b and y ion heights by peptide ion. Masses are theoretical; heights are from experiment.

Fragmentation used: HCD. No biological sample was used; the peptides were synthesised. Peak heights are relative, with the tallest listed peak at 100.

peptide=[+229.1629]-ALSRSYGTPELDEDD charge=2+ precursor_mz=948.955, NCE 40
134.045 23 y1
249.072 28 y2
301.207 66 b1
378.114 4 y3
414.291 38 b2
482.774 12 b7++
501.323 23 b3
533.298 20 b8++
581.825 12 b9++
606.225 5 y5
646.346 100 b10++
657.424 16 b4
702.888 14 b11++
760.401 92 b12++
824.923 7 b13++
832.321 13 y7
882.436 11 b14++
907.520 5 b6
964.541 9 b7
1065.589 14 b8
1291.684 28 b10
1519.795 6 b12

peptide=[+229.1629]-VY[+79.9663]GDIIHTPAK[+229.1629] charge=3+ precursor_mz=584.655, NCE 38
272.686 6 y3++
323.210 2 y4++
329.239 4 b1
376.276 22 y1
391.740 3 y5++
447.313 12 y2
544.366 100 y3
554.276 12 b7++
572.268 2 b2
604.799 6 b8++
629.290 1 b3
645.413 25 y4
744.317 42 b4
782.472 4 y5
857.401 32 b5
970.485 37 b6

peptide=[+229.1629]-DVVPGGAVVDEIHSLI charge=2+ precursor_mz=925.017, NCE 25
469.277 4 y4
543.334 6 b3
759.412 11 b13++
802.928 12 b14++
859.470 11 b15++
925.499 100 y8
1306.700 2 y13
1380.757 2 b12

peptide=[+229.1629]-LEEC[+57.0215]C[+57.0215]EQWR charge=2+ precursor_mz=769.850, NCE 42
175.119 100 y1
343.254 51 b1
361.198 24 y2
472.297 70 b2
489.257 39 y3
601.339 66 b3
618.299 7 y4
761.370 43 b4
778.330 11 y5
921.401 23 b5
938.361 24 y6
1050.443 24 b6
1067.403 24 y7
1178.502 11 b7
1196.446 17 y8

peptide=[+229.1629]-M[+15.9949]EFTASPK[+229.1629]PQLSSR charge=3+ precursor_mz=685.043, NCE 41
175.119 65 y1
262.151 13 y2
349.183 17 y3
377.206 6 b1
462.267 16 y4
506.248 12 b2
522.822 3 y7++
571.348 68 y8++
590.326 15 y5
614.864 25 y9++
650.383 49 y10++
653.317 13 b3
683.876 5 b8++
687.378 100 y6
700.907 14 y11++
754.364 6 b4
774.441 17 y12++
796.431 2 b10++
825.401 5 b5
838.962 14 y13++
896.489 3 b12++
1044.636 6 y7
1141.689 34 y8
1228.721 16 y9
1299.758 12 y10
1400.806 8 y11
1547.874 2 y12
1676.917 11 y13

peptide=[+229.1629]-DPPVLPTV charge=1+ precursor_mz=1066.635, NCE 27
316.187 3 y3
345.197 34 b1
429.271 2 y4
442.250 5 b2
539.303 1 b3
625.392 2 y6
638.371 41 b4
722.445 84 y7
751.455 100 b5
848.508 2 b6
949.556 4 b7

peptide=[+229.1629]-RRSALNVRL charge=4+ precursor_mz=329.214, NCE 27
132.102 28 y1
181.462 24 b2+++
193.639 8 b1++
210.473 56 b3+++
234.152 92 b4+++
271.847 32 b5+++
288.203 72 y2
309.861 76 b6+++
310.194 40 y8+++
315.206 12 b3++
342.884 12 b7+++
350.724 44 b4++
387.271 92 y3
394.918 16 b8+++
407.266 48 b5++
464.288 100 b6++
464.788 44 y8++
501.314 96 y4
513.822 12 b7++
614.398 20 y5
685.436 16 y6
772.468 8 y7

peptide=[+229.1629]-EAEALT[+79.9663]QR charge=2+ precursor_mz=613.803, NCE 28
175.119 42 y1
303.178 100 y2
359.213 16 b1
430.250 7 b2
559.292 29 b3
630.330 15 b4
668.313 4 y5
743.414 12 b5

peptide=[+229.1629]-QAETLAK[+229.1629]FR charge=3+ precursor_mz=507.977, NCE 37
120.081 20 imm(F)
175.119 85 y1
358.229 45 b1
429.266 30 b2
482.811 95 y6++
547.332 20 y7++
558.308 90 b3
582.851 75 y8++
600.871 100 b7++
659.356 95 b4
674.405 80 b8++
679.445 15 y3
750.482 25 y4
772.440 35 b5
843.477 25 b6
863.566 15 y5
964.614 25 y6
1164.694 40 y8

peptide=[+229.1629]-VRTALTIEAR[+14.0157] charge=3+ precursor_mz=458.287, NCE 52
189.135 100 y1
243.174 15 b2++
260.172 82 y2
293.697 9 b3++
329.239 32 b1
385.758 7 b5++
389.214 24 y3
436.282 4 b6++
485.340 2 b2
502.298 11 y4
586.387 5 b3
603.346 14 y5
657.424 5 b4
716.430 5 y6
787.467 3 y7
871.556 2 b6
888.515 3 y8

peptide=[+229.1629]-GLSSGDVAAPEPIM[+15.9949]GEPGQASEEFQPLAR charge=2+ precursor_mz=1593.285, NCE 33
175.119 9 y1
246.156 4 y2
287.192 5 b1
400.276 10 b2
456.293 25 y4
487.308 7 b3
574.340 7 b4
584.352 6 y5
631.361 4 b5
731.420 9 y6
746.388 78 b6
845.457 33 b7
860.462 8 y7
916.494 67 b8
986.975 2 y18++
987.531 100 b9
989.505 5 y8
1076.537 7 y9
1084.584 3 b10
1100.023 3 y20++
1135.542 2 y21++
1147.574 7 y10
1213.626 30 b11
1275.633 1 y11
1332.654 1 y12
1423.763 7 b13
1429.707 29 y13
1570.798 2 b14
1615.771 5 y15
1756.862 3 b16
1762.807 2 y16
1972.943 2 y18

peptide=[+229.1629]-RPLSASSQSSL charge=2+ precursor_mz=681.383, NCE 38
132.102 18 y1
219.134 44 y2
306.166 8 y3
377.742 6 b5++
386.271 31 b1
421.258 14 b6++
464.774 25 b7++
528.804 100 b8++
572.320 85 b9++
596.408 4 b3
615.836 46 b10++
683.440 5 b4
754.477 8 b5
841.509 11 b6
928.541 23 b7
976.495 4 y10
1056.600 20 b8
1143.632 8 b9

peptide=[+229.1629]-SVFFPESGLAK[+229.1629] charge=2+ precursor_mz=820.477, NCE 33
317.202 35 b1
376.276 34 y1
416.271 57 b2
447.313 23 y2
465.777 6 y7++
539.311 4 y8++
560.397 6 y3
563.339 82 b3
617.418 15 y4
704.450 23 y5
710.407 87 b4
807.460 2 b5
833.493 7 y6
930.546 100 y7
936.503 9 b6
1023.535 4 b7
1077.614 26 y8
1080.556 4 b8
1193.640 6 b9
1224.683 20 y9
1264.677 6 b10
1323.751 7 y10